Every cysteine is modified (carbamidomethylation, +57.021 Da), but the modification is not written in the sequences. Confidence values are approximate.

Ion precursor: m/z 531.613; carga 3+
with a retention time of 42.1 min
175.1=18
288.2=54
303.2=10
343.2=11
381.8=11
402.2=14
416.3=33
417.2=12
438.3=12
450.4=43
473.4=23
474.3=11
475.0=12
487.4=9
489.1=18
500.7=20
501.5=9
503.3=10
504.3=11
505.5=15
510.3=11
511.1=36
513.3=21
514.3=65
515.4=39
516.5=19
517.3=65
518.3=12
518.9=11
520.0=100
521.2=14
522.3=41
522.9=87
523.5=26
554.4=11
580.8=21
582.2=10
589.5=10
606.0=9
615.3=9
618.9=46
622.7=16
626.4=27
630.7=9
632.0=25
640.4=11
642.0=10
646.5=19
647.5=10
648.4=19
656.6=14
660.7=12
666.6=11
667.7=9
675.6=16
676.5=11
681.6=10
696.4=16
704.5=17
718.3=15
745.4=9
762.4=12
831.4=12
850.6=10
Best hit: IKACTGSLNMTLQR (99%)
Modified residues: only the fixed ones
Chemical formula: C65H117N21O21S2
Calculated monoisotopic mass: 1591.8174 Da
Source protein: PDZ and LIM domain protein 5 (Pdlim5, Q8CI51)
Measured neutral mass: 1591.817 Da
Residues whose order the peaks leave open: I1-T5, G6-S7
Annotated peaks:
175.1: y(1)
303.2: y(2)
416.3: y(3)
417.2: y(3) isotope
438.3: y(7)++
510.3: y(9)++
517.3: y(4)
518.3: y(4) isotope
589.5: b(11)++
648.4: y(5)
745.4: y(6)-NH3
762.4: y(6)
831.4: b(8)

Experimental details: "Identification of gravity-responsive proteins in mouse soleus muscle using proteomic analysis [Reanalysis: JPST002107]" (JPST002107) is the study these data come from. The origin of the sample is Mus musculus. Conditions of this sample: strain: C57BL/6J; material: soleus muscle; treatment: hindlimb unloading. The enzyme used for digestion was trypsin. Spectra from LTQ Orbitrap Elite. Fragment m/z values are accurate only to about 0.5.